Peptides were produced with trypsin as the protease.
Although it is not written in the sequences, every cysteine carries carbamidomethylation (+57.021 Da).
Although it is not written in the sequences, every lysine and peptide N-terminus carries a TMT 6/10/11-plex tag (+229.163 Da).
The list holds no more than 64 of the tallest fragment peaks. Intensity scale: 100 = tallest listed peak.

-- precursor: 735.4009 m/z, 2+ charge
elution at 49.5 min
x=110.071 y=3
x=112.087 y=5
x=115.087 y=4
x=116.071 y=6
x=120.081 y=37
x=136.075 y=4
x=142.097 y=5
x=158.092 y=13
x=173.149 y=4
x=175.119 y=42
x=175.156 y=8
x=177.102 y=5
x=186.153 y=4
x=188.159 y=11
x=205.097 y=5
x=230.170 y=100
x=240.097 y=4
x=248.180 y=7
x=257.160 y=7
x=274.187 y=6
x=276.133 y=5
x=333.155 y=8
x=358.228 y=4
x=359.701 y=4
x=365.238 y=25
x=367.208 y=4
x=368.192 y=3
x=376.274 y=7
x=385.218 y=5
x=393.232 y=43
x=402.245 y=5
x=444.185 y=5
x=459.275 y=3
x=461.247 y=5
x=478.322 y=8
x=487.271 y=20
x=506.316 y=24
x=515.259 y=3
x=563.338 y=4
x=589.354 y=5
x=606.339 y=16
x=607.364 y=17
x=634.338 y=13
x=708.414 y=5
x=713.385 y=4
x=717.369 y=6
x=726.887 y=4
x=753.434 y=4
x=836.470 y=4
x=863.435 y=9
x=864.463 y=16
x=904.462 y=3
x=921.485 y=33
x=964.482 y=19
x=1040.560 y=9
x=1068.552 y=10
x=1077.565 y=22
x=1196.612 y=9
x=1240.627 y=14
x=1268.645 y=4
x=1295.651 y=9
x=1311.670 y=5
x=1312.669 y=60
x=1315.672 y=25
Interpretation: YLTEQGFQVR (prob. 99%)
PTMs: only the fixed ones
Formula: C64[13C]4H105N16[15N]O19
Theoretical neutral mass: 1468.7877 Da
Ion assignments:
- imm(R-NH3), 112.087
- imm(F), 120.081
- imm(Y), 136.075
- y1-NH3, 158.092
- y1, 175.119
- GF-CO internal, 177.102
- GF internal, 205.097
- whole tag, 230.170
- y2-NH3, 257.160
- y2, 274.187
- FQ internal, 276.133
- QGF internal, 333.155
- a1, 365.238
- y3-NH3, 385.218
- b1, 393.232
- y3, 402.245
- a2, 478.322
- b2, 506.316
- b3-H2O, 589.354
- y5, 606.339
- b3, 607.364
- y6-NH3, 717.369
- parent-NH3^2, 726.887
- a5, 836.470
- y7, 863.435
- b5, 864.463
- b6-NH3, 904.462
- b6, 921.485
- y8, 964.482
- a7, 1040.560
- b7, 1068.552
- y9, 1077.565
- b8, 1196.612